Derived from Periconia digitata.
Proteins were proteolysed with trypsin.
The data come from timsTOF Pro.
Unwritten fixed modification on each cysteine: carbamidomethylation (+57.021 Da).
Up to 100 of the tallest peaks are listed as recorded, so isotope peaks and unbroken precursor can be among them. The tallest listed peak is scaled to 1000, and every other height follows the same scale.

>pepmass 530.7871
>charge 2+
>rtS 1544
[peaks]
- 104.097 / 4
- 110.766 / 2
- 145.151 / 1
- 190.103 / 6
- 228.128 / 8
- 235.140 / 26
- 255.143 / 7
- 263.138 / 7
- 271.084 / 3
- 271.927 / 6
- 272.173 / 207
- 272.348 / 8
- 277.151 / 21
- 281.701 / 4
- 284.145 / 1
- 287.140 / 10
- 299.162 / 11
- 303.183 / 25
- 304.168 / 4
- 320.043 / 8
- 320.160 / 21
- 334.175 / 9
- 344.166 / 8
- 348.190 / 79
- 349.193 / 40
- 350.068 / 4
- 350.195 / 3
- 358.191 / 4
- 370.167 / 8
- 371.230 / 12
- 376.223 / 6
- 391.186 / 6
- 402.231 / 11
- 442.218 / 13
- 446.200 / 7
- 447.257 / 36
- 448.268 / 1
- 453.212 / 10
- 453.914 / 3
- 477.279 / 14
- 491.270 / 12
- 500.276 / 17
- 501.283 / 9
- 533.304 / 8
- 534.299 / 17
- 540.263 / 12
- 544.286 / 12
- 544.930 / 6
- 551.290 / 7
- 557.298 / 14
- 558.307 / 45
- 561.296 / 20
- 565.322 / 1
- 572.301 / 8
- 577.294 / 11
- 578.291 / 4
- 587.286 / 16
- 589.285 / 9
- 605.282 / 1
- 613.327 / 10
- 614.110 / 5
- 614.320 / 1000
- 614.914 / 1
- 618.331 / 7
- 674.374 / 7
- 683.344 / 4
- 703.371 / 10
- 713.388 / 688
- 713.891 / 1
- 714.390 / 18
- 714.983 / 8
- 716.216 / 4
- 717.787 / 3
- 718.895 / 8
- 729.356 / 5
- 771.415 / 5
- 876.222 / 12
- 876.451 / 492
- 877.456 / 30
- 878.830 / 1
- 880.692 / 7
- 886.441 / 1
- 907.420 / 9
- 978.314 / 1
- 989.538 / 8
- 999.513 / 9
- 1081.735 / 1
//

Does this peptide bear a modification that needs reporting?
None to report.

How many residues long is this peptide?
Length: 10 residues.

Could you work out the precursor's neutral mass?
Taking the proton mass 1.00728 off the m/z and then multiplying by 2 gives 1059.560 Da.

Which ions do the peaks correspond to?
272.173 y2 +PR, 500.276 y4 +LD, 557.298 y5 +G, 614.320 y6 +G, 713.388 y7 +V, 876.451 y8 +Y, 989.538 y9 +L, 348.190 b3 +ALY, 447.257 b4 +V, 561.296 b6 +GG, 674.374 b7 +L, 255.143 y2-NH3, 370.167 y3-NH3, 540.263 y5-NH3, 533.304 a6, 235.140 int. YV-CO, 263.138 int. YV, 277.151 int. LY, 320.160 int. YVG, 376.223 int. LYV, 349.193 b3 isotope, 350.195 b3 2nd isotope, 501.283 y4 isotope, 714.390 y7 isotope, 877.456 y8 isotope

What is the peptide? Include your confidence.
ALYVGGLDPR (0.99)